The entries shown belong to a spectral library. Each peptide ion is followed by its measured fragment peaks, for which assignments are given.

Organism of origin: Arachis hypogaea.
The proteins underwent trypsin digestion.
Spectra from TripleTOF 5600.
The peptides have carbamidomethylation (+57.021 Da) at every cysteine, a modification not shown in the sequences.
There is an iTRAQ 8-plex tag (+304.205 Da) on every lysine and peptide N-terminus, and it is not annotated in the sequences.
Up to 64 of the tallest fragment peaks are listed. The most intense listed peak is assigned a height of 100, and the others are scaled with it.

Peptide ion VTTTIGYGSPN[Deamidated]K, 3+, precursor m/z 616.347
136.073 100 imm Y
138.034 9
139.084 8
141.096 13
143.099 20
145.103 24
147.108 23
153.104 8
157.095 8 SP-CO internal
160.085 10
161.110 11
167.081 12 SP-H2O internal
185.090 11 SP internal
193.096 27 GY-CO internal
201.181 65
203.183 20
205.188 10
213.085 8 PN[Deamidated] internal
219.193 38
221.089 17 GY internal
221.190 10
221.200 8
235.141 11
305.210 40 cleaved tag
316.134 7
320.160 9
323.222 14
332.190 8
376.282 7 a1
404.277 83 b1
404.298 17
451.314 86 y1
461.302 9
487.315 12 b2-H2O
505.326 30 b2
520.338 8
566.344 75 y2
570.356 8
588.362 17 b3-H2O
588.390 10
590.376 14
606.364 10 b3
606.395 19
645.380 12 y3-H2O
645.413 9
663.395 56
663.400 34 y3
663.416 28
667.384 7
671.399 8
671.414 10
689.393 12
689.414 14 b4-H2O
689.416 52
707.400 15
707.422 31 b4
707.447 12
789.438 8 y5-H2O
802.505 11 b5-H2O
807.453 11 y5
820.497 8 b5
820.528 10
877.517 25 b6
877.551 36
Certainty: near certain

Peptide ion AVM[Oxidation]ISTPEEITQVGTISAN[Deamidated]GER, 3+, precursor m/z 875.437
136.074 18
141.092 24
143.102 22
145.100 22
158.086 18
159.100 22
161.109 16
162.096 17
163.095 22
163.107 25
175.112 20
175.121 29 y1
183.145 20
199.108 22
201.180 32
219.189 24
227.098 22
230.120 20
255.090 16
259.095 26
305.210 16
326.143 18
356.135 22
356.153 49
361.179 100 y3
361.195 35
376.241 29
376.266 18
420.244 15
451.310 20
458.208 19 y4-H2O
459.185 18 y4-NH3
469.241 21
475.294 15
475.313 27 b2
475.336 19
476.214 26 y4
506.292 17
547.257 16 y5
622.367 45 b3
624.338 17
634.271 24 y6
735.450 43 b4
736.419 16
747.381 26 y7
822.467 17 b5
841.527 21
847.509 22
861.395 22
878.485 15
887.442 27 y9-H2O
905.453 53 y9
905.537 23
906.429 22
906.477 16
923.509 37 b6
923.548 37
1004.519 43 y10
1132.580 20 y11
1149.611 30 b8
1216.625 16
1278.669 16 b9
1391.756 18 b10
1750.961 41
Certainty: near certain

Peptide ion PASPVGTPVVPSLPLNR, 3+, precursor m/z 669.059
136.073 8
141.094 6
143.102 7
145.095 6
145.103 5
147.108 5
157.096 7
159.090 8
167.080 9
169.132 36
175.115 8
183.148 6
185.091 7
197.125 25
201.180 10
211.140 8
219.187 5
238.118 6
255.113 5
259.089 5
272.139 6 y2-NH3
280.164 8
296.197 7 PVV internal
305.208 14
342.142 6
451.310 10
465.253 8
473.297 11 b2
473.322 5
482.258 6
482.280 18 y4-NH3
499.292 27 y4
499.314 6
532.338 9 a3
542.321 19 b3-H2O
542.349 6
546.363 5
560.317 10
560.333 27 b3
560.360 5
612.385 6 y5
699.413 15 y6
699.436 8
756.455 10 b5
796.446 24
796.462 6 y7
796.479 100
796.529 7
798.466 4
813.449 5
813.491 9 b6
870.505 7
886.540 5
895.541 23 y8
896.507 17 b7-H2O
896.524 11
914.501 8
914.521 12 b7
914.556 7
993.560 7 b8-H2O
994.631 6
1091.626 6
1091.686 8
1092.673 5
Certainty: near certain